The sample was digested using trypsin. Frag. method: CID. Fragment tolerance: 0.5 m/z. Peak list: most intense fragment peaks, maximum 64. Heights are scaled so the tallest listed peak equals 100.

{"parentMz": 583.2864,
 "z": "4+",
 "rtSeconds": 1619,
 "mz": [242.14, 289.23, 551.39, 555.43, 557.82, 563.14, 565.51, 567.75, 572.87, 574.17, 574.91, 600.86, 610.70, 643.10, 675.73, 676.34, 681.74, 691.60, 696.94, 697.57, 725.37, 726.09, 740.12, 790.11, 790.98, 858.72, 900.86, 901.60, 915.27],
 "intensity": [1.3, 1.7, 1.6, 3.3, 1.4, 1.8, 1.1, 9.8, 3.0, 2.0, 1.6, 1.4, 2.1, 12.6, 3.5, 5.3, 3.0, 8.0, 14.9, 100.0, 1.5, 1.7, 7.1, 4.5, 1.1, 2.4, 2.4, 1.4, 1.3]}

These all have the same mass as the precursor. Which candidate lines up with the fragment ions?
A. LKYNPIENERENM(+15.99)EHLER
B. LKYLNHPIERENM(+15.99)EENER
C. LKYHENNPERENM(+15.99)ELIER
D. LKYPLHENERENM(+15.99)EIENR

LKYPLHENERENM(+15.99)EIENR, listed as D. Ion types: b and y; matched: 7 for A, 7 for B, 9 for C and 16 for D.

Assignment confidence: 0.99
Fragment annotation:
643.10: y15+++ or y5-NH3
790.11: y12++
572.87: y13+++
900.86: b14++
858.72: y13++